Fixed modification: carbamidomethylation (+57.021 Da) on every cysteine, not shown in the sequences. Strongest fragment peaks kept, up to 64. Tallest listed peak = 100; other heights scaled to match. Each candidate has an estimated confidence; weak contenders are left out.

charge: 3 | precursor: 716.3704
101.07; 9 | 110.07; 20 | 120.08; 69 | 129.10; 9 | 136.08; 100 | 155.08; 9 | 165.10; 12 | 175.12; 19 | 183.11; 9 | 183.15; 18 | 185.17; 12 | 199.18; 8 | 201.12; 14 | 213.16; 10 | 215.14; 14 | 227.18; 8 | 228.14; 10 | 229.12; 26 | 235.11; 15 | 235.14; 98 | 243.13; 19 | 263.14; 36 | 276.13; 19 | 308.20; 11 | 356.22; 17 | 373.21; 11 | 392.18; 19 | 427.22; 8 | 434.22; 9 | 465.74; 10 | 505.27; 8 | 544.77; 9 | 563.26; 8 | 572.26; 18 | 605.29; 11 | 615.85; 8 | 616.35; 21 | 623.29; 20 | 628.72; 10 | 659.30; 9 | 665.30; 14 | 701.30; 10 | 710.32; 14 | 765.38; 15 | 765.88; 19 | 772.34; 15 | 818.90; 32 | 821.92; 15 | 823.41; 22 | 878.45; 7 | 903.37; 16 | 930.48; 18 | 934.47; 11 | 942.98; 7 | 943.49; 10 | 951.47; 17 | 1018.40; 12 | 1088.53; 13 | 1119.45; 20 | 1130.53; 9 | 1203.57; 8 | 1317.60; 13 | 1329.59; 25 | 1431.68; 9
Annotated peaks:
175.12  y1
434.22  y3
563.26  y4
710.32  y5
823.41  y6
951.47  y7
1088.53  y8
544.77  y8²⁺
1203.57  y9
1317.60  y10
659.30  y10²⁺
765.38  y12²⁺
821.92  y13²⁺
942.98  y15²⁺
263.14  b2
392.18  b3
505.27  b4
934.47  y15-NH3²⁺
235.14  a2
185.17  int(IV-CO)
199.18  int(LI-CO)
201.12  int(VE-CO)
213.16  int(IV)
215.14  int(EL-CO)
227.18  int(LI)
228.14  int(IN)
229.12  int(VE)
243.13  int(EL)
356.22  int(ELI)
101.07  imm(Q)
110.07  imm(H)
120.08  imm(F)
136.08  imm(Y)
765.88  y12²⁺+i
Candidate sequences:
- YVELIVINDHQLFEQMR, 99%
Modified residues: none
Monoisotopic mass: 2146.0881 Da
Bond coverage: 13 of 16
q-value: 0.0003
Measured neutral mass: 2146.089 Da
Residues whose order the peaks leave open: Y1-V2, V6-I7, Q15-M16

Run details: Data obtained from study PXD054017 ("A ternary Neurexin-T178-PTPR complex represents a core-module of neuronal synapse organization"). Organisms in this study: Mus musculus and Rattus norvegicus. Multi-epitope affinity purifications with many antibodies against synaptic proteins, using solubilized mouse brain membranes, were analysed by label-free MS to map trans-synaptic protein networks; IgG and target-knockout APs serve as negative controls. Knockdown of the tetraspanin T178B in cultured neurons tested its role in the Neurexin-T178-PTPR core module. The sample was digested using trypsin.